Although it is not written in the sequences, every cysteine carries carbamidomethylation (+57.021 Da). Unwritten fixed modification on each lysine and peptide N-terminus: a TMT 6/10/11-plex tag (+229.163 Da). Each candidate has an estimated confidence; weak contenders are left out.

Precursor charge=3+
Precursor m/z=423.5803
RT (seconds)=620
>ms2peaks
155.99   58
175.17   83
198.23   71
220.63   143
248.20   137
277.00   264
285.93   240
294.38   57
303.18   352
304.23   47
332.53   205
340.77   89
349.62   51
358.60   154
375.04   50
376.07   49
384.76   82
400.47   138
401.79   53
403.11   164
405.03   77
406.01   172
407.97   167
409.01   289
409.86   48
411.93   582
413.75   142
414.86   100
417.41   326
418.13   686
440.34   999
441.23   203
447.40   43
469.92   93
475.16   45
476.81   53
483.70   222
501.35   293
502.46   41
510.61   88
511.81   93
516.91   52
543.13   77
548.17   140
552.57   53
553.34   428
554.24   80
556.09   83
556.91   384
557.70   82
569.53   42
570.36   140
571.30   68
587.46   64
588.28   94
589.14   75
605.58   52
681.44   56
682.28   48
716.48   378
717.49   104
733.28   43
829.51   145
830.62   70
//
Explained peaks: {"y3": 440.34, "y4": 553.34, "b5": 716.48, "y2": 303.18, "b3": 501.35, "b4-H2O^2": 285.93, "b7^2": 483.70, "y3 13C": 441.23, "b5^2": 358.60, "b6": 829.51, "y3^2": 220.63, "b4-H2O": 570.36, "b8^2": 548.17, "b5 13C": 717.49, "b4": 588.28, "y1": 175.17, "y6^2": 384.76, "y4 13C": 554.24, "b6 13C": 830.62, "b4-H2O 13C": 571.30, "y5": 681.44, "b3 13C": 502.46}
Match: LGTSQLHQR
Reliability: high, 99%
Modified residues: only the fixed ones
Monoisotopic mass: 1267.7200 Da
Mass error: -0.7 ppm
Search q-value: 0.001
Source protein: Coiled-coil domain-containing protein 93 (Ccdc93, Q7TQK5)
Taxon: Mus musculus
Precursor neutral mass: 1267.719 Da

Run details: The study's record names Homo sapiens and Mus musculus. Conditions of this sample: material: sorted blood reticulocytes; method: TMT multiplexed, SPS-MS3 with FAIMS; fraction: BPRP fraction 07. Proteins were digested with trypsin. Precursors were fragmented using CID. Fragment tolerance: 0.5 m/z.